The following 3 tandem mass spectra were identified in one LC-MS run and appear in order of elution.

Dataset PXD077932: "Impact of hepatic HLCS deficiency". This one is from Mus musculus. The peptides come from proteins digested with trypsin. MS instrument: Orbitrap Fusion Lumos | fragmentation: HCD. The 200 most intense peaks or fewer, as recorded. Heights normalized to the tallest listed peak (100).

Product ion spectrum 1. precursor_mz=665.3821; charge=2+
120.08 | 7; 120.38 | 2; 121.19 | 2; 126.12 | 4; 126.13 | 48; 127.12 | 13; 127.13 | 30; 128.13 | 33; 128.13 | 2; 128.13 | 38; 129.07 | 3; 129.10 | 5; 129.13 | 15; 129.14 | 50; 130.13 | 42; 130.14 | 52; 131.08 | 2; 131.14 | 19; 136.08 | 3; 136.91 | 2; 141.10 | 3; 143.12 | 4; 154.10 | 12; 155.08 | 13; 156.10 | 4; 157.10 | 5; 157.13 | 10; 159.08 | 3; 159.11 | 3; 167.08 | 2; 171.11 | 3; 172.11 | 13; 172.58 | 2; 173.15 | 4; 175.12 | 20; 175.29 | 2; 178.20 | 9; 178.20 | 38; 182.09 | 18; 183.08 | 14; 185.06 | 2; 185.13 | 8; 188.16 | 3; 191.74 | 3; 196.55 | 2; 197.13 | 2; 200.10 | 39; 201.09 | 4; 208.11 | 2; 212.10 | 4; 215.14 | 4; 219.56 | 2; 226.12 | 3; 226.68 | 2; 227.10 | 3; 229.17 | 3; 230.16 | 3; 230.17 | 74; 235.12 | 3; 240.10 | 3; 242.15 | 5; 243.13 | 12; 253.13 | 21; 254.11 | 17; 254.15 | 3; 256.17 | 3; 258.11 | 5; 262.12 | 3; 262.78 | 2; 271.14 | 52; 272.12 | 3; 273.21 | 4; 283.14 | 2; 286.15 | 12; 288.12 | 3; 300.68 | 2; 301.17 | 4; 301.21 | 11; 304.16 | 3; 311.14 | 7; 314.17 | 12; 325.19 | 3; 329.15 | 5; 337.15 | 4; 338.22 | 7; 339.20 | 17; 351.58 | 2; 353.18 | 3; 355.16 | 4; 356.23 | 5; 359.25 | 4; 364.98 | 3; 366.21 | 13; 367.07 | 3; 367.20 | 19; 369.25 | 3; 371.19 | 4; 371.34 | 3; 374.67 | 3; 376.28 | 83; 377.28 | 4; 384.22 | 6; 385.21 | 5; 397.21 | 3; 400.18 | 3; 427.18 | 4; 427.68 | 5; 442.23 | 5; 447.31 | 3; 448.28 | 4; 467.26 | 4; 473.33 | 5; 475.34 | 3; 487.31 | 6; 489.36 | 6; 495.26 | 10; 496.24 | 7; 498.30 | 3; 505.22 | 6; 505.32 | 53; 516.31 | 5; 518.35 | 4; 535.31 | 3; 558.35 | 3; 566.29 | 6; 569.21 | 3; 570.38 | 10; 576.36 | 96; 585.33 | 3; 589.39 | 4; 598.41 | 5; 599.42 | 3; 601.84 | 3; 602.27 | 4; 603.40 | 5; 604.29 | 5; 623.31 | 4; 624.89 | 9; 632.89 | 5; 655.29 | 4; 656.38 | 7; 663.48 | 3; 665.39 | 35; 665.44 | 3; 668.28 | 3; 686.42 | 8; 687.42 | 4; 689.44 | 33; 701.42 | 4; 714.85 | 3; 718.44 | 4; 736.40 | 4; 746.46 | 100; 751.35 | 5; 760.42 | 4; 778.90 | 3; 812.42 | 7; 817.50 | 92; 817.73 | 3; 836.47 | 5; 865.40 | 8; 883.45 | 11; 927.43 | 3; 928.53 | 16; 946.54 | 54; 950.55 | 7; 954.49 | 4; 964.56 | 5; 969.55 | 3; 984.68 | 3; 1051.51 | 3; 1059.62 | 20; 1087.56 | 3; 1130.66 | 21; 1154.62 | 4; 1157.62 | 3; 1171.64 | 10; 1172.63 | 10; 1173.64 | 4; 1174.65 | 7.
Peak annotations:
y1 +K[TMT6plex]	376.28
y2 +E	505.32
y3 +A	576.36
y4 +L	689.44
y5 +G	746.46
y6 +A	817.50
y7 +E	946.54
y8 +L	1059.62
y9 +A	1130.66
b2 +QA	200.10
b3 +A	271.14
b4 +L	384.22
b10	954.49
y1-NH3	359.25
y2-H2O	487.31
y3-H2O	558.35
y7-H2O	928.53
b2-H2O	182.09
b2-NH3	183.08
b3-H2O	253.13
b3-NH3	254.11
b4-H2O	366.21
b4-NH3	367.20
b5-H2O	495.26
b5-NH3	496.24
b6-H2O	566.29
b7-H2O	623.31
b8-H2O	736.40
a2	172.11
a4	356.23
precursor-H2O^2	656.38
precursor^2	665.39
internal AG	129.07
internal GL-CO	143.12
internal AL-CO	157.13
internal GL	171.11
internal AL	185.13
internal EA	201.09
internal LE-CO	215.14
internal EAG-H2O	240.10
internal AGL	242.15
internal LE	243.13
internal AAL	256.17
internal EAG	258.11
internal ALE	314.17
internal LEAG	371.19
internal AALE	385.21
tag ion	230.17
reporter ion	126.12
reporter ion	126.13
reporter ion	127.12
reporter ion	127.13
reporter ion	128.13
reporter ion	128.13
reporter ion	128.13
reporter ion	129.13
reporter ion	129.14
reporter ion	130.13
reporter ion	130.14
reporter ion	131.14
y1 13C	377.28
Sequences that fit:
1) QAALEAGLAEK[TMT6plex] (prob. 99%)
Bonds covered: 9 of 10
Source protein: Valine--tRNA ligase, mitochondrial (Vars2, Q3U2A8)
Position in protein: 55-65
Species: Mus musculus
Neutral mass: 1328.750 Da

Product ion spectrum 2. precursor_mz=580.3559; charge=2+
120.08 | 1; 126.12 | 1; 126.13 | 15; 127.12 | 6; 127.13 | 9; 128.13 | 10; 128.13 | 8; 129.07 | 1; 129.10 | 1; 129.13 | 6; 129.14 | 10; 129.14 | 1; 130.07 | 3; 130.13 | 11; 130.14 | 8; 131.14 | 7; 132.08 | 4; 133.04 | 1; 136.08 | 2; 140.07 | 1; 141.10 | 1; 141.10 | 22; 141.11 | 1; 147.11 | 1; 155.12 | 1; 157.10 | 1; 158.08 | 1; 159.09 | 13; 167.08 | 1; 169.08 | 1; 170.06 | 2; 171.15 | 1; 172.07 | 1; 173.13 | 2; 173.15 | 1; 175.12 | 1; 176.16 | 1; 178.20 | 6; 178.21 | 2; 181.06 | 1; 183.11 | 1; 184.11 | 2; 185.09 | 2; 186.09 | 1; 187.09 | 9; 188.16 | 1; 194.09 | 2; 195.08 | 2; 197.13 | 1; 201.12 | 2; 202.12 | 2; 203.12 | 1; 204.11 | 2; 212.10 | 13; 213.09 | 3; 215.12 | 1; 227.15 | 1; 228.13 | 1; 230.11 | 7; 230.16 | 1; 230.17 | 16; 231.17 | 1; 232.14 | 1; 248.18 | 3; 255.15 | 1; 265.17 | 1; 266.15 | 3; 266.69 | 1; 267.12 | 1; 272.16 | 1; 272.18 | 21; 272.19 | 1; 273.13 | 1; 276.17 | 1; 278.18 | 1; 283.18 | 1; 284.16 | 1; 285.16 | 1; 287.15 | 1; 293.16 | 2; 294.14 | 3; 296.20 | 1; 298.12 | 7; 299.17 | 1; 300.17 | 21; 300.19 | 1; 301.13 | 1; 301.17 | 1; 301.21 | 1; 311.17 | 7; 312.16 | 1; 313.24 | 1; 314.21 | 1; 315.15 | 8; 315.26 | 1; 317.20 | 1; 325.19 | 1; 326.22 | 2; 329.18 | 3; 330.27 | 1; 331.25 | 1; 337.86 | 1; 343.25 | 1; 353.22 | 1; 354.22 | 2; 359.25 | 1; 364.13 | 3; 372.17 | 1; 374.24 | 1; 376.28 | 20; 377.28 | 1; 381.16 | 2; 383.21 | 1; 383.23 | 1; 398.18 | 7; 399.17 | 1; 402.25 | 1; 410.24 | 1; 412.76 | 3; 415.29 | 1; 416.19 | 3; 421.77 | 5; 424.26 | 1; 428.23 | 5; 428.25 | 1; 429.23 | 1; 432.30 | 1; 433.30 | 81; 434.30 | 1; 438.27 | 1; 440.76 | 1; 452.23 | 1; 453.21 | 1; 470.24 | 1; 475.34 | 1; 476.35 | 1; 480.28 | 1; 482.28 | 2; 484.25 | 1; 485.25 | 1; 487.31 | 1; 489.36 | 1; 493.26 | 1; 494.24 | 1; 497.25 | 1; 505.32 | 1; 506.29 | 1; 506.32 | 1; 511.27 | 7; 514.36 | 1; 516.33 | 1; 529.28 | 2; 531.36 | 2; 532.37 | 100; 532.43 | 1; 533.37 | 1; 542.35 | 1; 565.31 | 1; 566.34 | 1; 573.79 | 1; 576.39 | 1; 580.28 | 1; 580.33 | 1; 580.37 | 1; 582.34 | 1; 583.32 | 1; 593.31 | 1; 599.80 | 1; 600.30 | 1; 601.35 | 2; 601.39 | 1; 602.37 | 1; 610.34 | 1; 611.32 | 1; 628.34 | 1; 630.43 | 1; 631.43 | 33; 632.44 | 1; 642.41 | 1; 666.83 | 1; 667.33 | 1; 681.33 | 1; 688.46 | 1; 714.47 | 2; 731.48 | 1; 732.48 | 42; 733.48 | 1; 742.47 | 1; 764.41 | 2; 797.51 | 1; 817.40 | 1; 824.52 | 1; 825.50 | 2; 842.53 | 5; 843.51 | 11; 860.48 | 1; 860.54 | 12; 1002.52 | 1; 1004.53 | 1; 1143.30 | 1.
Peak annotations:
y1 +K[TMT6plex]	376.28
y2 +G	433.30
y3 +V	532.37
y4 +V	631.43
y5 +T	732.48
y6 +Q	860.54
b2 +LW	300.17
b3 +Q	428.23
b4 +T	529.28
b5 +V	628.34
y1-NH3	359.25
y2-H2O	415.29
y3-H2O	514.36
y5-H2O	714.47
y6-H2O	842.53
y6-NH3	843.51
y6-H2O^2	421.77
b4-H2O	511.27
b5-H2O	610.34
b5-NH3	611.32
a2	272.18
internal VG-CO	129.10
internal VG	157.10
internal TV-CO	173.13
internal TV-H2O	183.11
internal TV	201.12
internal QT-CO	202.12
internal QT-H2O	212.10
internal QT	230.11
internal WQ-CO	287.15
internal TVV	300.19
internal QTV-H2O	311.17
internal WQ	315.15
internal QTV	329.18
internal WQT-H2O	398.18
internal WQT	416.19
internal QTVV	428.25
W immonium	159.09
tag ion	230.17
reporter ion	126.12
reporter ion	126.13
reporter ion	127.12
reporter ion	127.13
reporter ion	128.13
reporter ion	128.13
reporter ion	129.13
reporter ion	129.14
reporter ion	129.14
reporter ion	130.13
reporter ion	130.14
reporter ion	131.14
tag ion 13C	231.17
b2 13C	301.17
y1 13C	377.28
b3 13C	429.23
y2 13C	434.30
y3 13C	533.37
y4 13C	632.44
y5 13C	733.48
Sequences that fit:
1) LWQTVVGK[TMT6plex] (prob. 99%)
Bonds covered: 6 of 7
Source protein: Serine-threonine kinase receptor-associated protein (Strap, Q9Z1Z2)
Position in protein: 291-298
Species: Mus musculus
Neutral mass: 1158.697 Da

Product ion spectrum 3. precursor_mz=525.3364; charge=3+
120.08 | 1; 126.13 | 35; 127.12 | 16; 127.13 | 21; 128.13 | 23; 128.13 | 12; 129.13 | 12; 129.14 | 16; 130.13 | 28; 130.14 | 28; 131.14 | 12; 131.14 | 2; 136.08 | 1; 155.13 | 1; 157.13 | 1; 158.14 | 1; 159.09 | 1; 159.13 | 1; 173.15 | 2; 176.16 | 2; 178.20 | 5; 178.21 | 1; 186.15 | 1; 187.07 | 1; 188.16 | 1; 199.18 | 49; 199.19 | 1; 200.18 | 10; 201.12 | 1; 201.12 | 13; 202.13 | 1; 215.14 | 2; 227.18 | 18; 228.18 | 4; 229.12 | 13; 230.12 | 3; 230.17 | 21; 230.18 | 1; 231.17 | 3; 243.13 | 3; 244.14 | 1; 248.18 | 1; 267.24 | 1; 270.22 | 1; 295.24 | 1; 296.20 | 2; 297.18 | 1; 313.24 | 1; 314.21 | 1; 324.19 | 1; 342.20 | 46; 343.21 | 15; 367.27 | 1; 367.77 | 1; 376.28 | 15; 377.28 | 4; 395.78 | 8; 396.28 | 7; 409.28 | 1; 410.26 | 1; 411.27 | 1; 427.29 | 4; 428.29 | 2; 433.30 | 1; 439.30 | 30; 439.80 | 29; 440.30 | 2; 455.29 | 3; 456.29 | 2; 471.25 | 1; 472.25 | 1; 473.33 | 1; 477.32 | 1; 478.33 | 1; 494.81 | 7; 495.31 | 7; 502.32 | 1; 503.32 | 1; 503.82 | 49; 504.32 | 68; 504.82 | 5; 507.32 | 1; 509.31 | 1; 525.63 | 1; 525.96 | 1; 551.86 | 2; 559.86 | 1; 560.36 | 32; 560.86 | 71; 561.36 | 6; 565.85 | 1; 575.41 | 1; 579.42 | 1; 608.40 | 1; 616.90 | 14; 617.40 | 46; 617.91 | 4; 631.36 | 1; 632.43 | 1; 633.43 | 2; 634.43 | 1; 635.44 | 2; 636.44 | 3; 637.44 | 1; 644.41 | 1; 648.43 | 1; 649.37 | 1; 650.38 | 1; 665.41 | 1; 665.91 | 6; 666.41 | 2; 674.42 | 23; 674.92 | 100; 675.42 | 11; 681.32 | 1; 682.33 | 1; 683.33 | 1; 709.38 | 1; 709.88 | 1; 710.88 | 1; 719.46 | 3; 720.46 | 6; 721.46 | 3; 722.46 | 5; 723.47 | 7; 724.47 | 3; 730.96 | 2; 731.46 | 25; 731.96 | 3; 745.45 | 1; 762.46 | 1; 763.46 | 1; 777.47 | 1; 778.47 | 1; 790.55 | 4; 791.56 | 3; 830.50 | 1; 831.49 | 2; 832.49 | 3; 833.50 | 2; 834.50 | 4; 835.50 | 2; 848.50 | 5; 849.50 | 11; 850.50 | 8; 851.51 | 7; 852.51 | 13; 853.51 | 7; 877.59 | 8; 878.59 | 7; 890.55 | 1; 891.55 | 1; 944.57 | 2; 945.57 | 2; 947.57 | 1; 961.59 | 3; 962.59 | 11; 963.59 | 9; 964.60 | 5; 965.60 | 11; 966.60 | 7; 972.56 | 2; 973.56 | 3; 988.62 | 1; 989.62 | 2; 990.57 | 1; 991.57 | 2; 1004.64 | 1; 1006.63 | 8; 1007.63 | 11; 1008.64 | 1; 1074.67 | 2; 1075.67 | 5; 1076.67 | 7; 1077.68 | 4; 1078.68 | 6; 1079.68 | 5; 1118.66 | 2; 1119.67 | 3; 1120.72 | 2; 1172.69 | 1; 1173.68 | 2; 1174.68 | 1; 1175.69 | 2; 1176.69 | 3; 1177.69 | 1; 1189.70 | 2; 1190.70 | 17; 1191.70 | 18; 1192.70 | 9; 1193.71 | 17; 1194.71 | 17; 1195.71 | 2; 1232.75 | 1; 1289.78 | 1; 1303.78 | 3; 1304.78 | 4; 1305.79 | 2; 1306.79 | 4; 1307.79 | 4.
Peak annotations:
y1 +K[TMT6plex]	376.28
y2^2 +K[TMT6plex]	367.27
y3 +G	790.55
y3^2	395.78
y4 +S	877.59
y4^2	439.30
y5 +E	1006.63
y5^2	503.82
y6^2 +I	560.36
y7^2 +L	616.90
y8^2 +D	674.42
y9^2 +L	730.96
b2 +IL	227.18
b3 +D	342.20
b4 +L	455.29
y5-H2O	988.62
y5-H2O^2	494.81
y8-H2O^2	665.41
b3-H2O	324.19
a2	199.18
a3	314.21
a4	427.29
internal DLIE	471.25
internal SGK[TMT6plex]	502.32
internal ESGK[TMT6plex]	631.36
tag ion	230.17
reporter ion	126.13
reporter ion	127.12
reporter ion	127.13
reporter ion	128.13
reporter ion	128.13
reporter ion	129.13
reporter ion	129.14
reporter ion	130.13
reporter ion	130.14
reporter ion	131.14
reporter ion	131.14
a2 13C	200.18
b2 13C	228.18
tag ion 13C	231.17
b3 13C	343.21
y2^2 13C	367.77
y1 13C	377.28
y3^2 13C	396.28
a4 13C	428.29
y4^2 13C	439.80
y4^2 13C2	440.30
internal DLIE 13C	472.25
y5-H2O^2 13C	495.31
y3 13C	791.56
y4 13C	878.59
Sequences that fit:
1) ILDLIESGK[TMT6plex]K[TMT6plex] (prob. 99%)
Bonds covered: 9 of 9
Source protein: Aldehyde dehydrogenase 1A1 (Aldh1a1, P24549)
Position in protein: 354-363
Species: Mus musculus
Neutral mass: 1572.987 Da